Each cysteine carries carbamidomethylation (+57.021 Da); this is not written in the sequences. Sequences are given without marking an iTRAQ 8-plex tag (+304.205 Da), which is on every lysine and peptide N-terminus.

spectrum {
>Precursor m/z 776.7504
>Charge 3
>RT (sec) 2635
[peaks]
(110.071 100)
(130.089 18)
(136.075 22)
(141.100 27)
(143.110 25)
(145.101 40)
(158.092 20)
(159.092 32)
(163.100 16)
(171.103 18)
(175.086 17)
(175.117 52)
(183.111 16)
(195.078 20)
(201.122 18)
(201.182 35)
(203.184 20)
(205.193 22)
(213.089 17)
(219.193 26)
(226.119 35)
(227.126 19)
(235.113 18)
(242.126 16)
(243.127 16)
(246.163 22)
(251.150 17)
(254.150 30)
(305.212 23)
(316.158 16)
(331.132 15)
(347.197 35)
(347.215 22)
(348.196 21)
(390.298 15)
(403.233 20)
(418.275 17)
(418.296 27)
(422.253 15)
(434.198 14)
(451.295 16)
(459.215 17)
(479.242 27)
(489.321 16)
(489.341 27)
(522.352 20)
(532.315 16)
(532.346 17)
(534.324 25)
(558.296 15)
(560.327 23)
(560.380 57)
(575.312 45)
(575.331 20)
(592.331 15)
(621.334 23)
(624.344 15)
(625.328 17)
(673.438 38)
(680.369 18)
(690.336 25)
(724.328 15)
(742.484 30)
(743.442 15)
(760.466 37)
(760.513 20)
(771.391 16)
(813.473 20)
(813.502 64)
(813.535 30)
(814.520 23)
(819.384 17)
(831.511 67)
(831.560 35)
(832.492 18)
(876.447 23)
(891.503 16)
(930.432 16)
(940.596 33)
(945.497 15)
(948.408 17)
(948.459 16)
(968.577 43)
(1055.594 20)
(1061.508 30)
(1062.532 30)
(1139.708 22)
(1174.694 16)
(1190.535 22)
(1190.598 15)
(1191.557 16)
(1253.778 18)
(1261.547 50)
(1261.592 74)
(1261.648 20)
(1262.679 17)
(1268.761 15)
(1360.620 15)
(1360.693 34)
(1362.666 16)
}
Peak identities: 175.117 = y1 +R | 347.197 = y3 +TA | 575.312 = y5 +LD | 690.336 = y6 +D | 819.384 = y7 +E | 948.408 = y8 +E | 1061.508 = y9 +L | 1190.535 = y10 +E | 1261.592 = y11 +A | 418.296 = b1 +L | 489.341 = b2 +A | 560.380 = b3 +A | 673.438 = b4 +L | 831.511 = b6 +SA | 968.577 = b7 +H | 534.324 = b8(2+) +V | 158.092 = y1-NH3 | 558.296 = y5-NH3 | 930.432 = y8-H2O | 742.484 = b5-H2O | 813.502 = b6-H2O | 390.298 = a1 | 110.071 = imm. H | 305.212 = whole tag
Putative peptide: LAALSAHVAELEEDLDTAR
Estimated probability: 99%
Calculated monoisotopic mass: 2327.2276 Da | Matched intensity: 36% | Bonds covered: 15 of 18 | Neutral mass: 2327.229 Da

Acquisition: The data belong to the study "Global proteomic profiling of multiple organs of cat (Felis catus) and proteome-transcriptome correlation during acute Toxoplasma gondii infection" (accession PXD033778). Biological source: Felis catus. Enzymatic digestion was performed using trypsin. Run on TripleTOF 5600.